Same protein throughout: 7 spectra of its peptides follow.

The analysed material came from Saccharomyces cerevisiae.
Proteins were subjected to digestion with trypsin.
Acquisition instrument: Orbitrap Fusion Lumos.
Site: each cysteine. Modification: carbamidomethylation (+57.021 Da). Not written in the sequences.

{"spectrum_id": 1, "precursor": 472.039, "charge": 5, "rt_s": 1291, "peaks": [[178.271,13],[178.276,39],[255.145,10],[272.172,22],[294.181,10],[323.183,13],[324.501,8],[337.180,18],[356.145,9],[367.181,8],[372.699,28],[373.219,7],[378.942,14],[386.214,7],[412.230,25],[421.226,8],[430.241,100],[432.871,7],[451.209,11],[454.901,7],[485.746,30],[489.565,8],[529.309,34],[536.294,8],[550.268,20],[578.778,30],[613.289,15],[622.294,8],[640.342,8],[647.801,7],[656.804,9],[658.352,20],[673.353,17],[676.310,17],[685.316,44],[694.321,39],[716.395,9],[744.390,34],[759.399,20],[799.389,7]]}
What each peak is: 272.172 y2, 373.219 y3, 430.241 y4, 529.309 y5, 658.352 y6, 759.399 y7, 536.294 b4, 673.353 b5, 337.180 b5++, 744.390 b6, 372.699 b6++, 421.226 b7++, 485.746 b8++, 550.268 b9++, 367.181 b9+++, 578.778 b10++, 622.294 b11++, 694.321 b13++, 799.389 b15++, 255.145 y2-NH3, 412.230 y4-H2O, 640.342 y6-H2O, 613.289 b11-H2O++, 656.804 b12-H2O++, 685.316 b13-H2O++, 716.395 a6, 356.145 internal PEE
Assignment: REHLHAPEEGSSGPLTEVGTPR
ID confidence: 0.99

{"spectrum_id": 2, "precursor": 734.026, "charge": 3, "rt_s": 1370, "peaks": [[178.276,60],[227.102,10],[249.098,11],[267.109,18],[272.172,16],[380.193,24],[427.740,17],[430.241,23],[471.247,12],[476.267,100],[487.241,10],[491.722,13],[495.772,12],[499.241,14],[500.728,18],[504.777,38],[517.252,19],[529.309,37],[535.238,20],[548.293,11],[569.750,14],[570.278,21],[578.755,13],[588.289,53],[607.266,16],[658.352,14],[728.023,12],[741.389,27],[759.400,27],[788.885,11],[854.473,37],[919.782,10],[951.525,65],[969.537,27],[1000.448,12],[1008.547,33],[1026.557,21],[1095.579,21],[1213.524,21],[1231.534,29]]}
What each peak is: 272.172 y2, 430.241 y4, 529.309 y5, 658.352 y6, 759.400 y7, 969.537 y9, 1026.557 y10, 267.109 b2, 380.193 b3, 517.252 b4, 588.289 b5, 1000.448 b9, 500.728 b9++, 1231.534 b12, 741.389 y7-H2O, 854.473 y8-H2O, 427.740 y8-H2O++, 951.525 y9-H2O, 476.267 y9-H2O++, 1008.547 y10-H2O, 504.777 y10-H2O++, 1095.579 y11-H2O, 548.293 y11-H2O++, 249.098 b2-H2O, 499.241 b4-H2O, 570.278 b5-H2O, 491.722 b9-H2O++, 535.238 b10-H2O++, 578.755 b11-H2O++, 1213.524 b12-H2O, 607.266 b12-H2O++, 728.023 precursor-H2O+++, 227.102 internal PE
Assignment: EHLHAPEEGSSGPLTEVGTPR
ID confidence: 0.99

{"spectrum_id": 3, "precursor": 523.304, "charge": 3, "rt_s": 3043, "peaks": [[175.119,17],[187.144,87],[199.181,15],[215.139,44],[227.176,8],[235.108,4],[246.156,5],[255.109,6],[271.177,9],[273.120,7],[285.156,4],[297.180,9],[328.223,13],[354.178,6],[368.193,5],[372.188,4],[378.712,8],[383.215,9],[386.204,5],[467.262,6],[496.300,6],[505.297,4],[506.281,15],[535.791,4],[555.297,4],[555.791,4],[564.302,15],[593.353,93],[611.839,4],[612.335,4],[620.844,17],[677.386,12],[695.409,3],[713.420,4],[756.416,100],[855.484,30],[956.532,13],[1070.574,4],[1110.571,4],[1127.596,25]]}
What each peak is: 175.119 y1, 246.156 y2, 383.215 y3, 496.300 y4, 593.353 y5, 297.180 y5++, 756.416 y6, 378.712 y6++, 855.484 y7, 956.532 y8, 1070.574 y9, 535.791 y9++, 1127.596 y10, 564.302 y10++, 620.844 y11++, 677.386 y12++, 215.139 b2, 328.223 b3, 713.420 b7, 1110.571 y10-NH3, 555.297 y10-H2O++, 555.791 y10-NH3++, 611.839 y11-H2O++, 612.335 y11-NH3++, 695.409 b7-H2O, 187.144 a2, 199.181 internal LI-CO, 227.176 internal LI, 255.109 internal GNT-H2O, 273.120 internal GNT, 285.156 internal LGN, 372.188 internal GNTV, 386.204 internal LGNT
Assignment: TLILGNTVYPLHAR
ID confidence: 0.99

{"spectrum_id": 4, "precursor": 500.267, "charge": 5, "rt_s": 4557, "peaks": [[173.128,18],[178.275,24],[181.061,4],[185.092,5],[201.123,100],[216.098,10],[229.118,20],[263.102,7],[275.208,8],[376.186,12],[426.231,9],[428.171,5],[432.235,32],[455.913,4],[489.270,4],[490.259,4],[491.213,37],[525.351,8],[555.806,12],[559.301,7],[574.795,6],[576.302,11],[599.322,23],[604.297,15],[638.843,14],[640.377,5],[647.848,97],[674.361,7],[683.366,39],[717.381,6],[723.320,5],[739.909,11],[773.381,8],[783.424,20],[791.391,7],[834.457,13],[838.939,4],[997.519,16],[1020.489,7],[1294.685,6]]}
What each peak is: 275.208 y2, 525.351 y4, 640.377 y5, 834.457 y7, 997.519 y8, 555.806 y9++, 599.322 y10++, 1294.685 y11, 647.848 y11++, 432.235 y11+++, 683.366 y12++, 455.913 y12+++, 739.909 y13++, 783.424 y14++, 229.118 b2, 376.186 b3, 491.213 b4, 604.297 b5, 717.381 b6, 490.259 y8-H2O++, 638.843 y11-H2O++, 674.361 y12-H2O++, 838.939 y15-NH3++, 201.123 a2, 576.302 a5, 185.092 internal PS, 216.098 internal SQ, 263.102 internal FD, 489.270 internal IFDI
Assignment: DIFDILSQSLAPSIYGHDHIKK
ID confidence: 0.99

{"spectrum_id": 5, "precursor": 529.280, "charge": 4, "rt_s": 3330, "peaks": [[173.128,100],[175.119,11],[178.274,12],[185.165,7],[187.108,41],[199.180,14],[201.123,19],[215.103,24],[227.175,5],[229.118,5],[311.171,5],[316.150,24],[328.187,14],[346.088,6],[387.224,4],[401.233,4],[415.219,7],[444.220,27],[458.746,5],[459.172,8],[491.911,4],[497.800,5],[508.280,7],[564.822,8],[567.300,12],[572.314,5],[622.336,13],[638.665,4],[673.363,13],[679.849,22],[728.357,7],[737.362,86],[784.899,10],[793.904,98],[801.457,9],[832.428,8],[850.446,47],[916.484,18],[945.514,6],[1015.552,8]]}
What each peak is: 175.119 y1, 444.220 y4, 572.314 y5, 673.363 y6, 801.457 y7, 401.233 y7++, 916.484 y8, 458.746 y8++, 1015.552 y9, 508.280 y9++, 564.822 y10++, 622.336 y11++, 679.849 y12++, 737.362 y13++, 491.911 y13+++, 793.904 y14++, 850.446 y15++, 567.300 y15+++, 638.665 y17+++, 201.123 b2, 316.150 b3, 415.219 b4, 728.357 y13-H2O++, 784.899 y14-H2O++, 173.128 a2, 387.224 a4, 187.108 internal DV-CO, 199.180 internal IL-CO, 215.103 internal DV, 227.175 internal IL, 229.118 internal ID, 328.187 internal IDV, 346.088 internal DDD, 459.172 internal LDDD
Assignment: SIDVILDDDLVDKTKPGDR
ID confidence: 0.99

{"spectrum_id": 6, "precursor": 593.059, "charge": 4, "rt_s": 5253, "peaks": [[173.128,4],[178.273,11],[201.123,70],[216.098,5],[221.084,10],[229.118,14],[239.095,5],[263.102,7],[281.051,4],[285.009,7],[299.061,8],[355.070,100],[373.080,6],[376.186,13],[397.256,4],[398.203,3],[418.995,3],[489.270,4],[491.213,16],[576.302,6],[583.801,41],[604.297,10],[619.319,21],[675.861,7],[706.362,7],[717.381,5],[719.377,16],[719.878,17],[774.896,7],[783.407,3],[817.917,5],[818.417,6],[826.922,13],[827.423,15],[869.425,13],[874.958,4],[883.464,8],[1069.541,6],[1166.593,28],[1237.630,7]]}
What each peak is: 397.256 y3, 706.362 y6, 869.425 y7, 1069.541 y9, 1166.593 y10, 583.801 y10++, 1237.630 y11, 619.319 y11++, 675.861 y12++, 719.377 y13++, 783.407 y14++, 826.922 y15++, 883.464 y16++, 229.118 b2, 376.186 b3, 491.213 b4, 604.297 b5, 717.381 b6, 774.896 y14-NH3++, 817.917 y15-H2O++, 874.958 y16-NH3++, 201.123 a2, 576.302 a5, 216.098 internal SQ, 263.102 internal FD, 489.270 internal IFDI, 719.878 y13++ iso1, 818.417 y15-H2O++ iso1, 827.423 y15++ iso1
Assignment: DIFDILSQSLAPSIYGHDHIK
ID confidence: 0.99

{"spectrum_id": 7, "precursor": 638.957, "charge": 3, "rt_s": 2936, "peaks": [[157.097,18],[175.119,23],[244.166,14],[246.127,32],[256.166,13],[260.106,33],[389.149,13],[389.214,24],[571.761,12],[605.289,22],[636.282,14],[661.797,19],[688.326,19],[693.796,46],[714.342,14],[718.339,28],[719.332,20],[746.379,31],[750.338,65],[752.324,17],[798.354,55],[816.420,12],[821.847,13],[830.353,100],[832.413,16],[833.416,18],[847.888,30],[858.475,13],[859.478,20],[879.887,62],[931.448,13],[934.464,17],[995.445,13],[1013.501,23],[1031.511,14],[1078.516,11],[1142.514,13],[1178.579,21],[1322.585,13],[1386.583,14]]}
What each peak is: 175.119 y1, 389.214 y3, 605.289 y5, 752.324 y6, 995.445 y8, 1142.514 y9, 571.761 y9++, 636.282 y10++, 1386.583 y11, 693.796 y11++, 750.338 y12++, 830.353 y13++, 879.887 y14++, 157.097 b2, 256.166 b3, 688.326 y6-CH4SO, 816.420 y7-CH4SO, 931.448 y8-CH4SO, 1078.516 y9-CH4SO, 1322.585 y11-CH4SO, 661.797 y11-CH4SO++, 718.339 y12-CH4SO++, 798.354 y13-CH4SO++, 821.847 y13-NH3++, 847.888 y14-CH4SO++, 260.106 internal VC, 389.149 internal CID
Assignment: GVVCIDEFDKM[Oxidation]TDVDR
ID confidence: 0.99

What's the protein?
DNA replication licensing factor MCM3 (MCM3, P24279).

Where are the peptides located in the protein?
SIDVILDDDLVDKTKPGDR (273-291), TLILGNTVYPLHAR (319-332), DIFDILSQSLAPSIYGHDHIK (358-378), DIFDILSQSLAPSIYGHDHIKK (358-379), GVVCIDEFDKMTDVDR (468-483), REHLHAPEEGSSGPLTEVGTPR (849-870), EHLHAPEEGSSGPLTEVGTPR (850-870).

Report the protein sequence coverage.
93 of 971 residues; coverage 10%.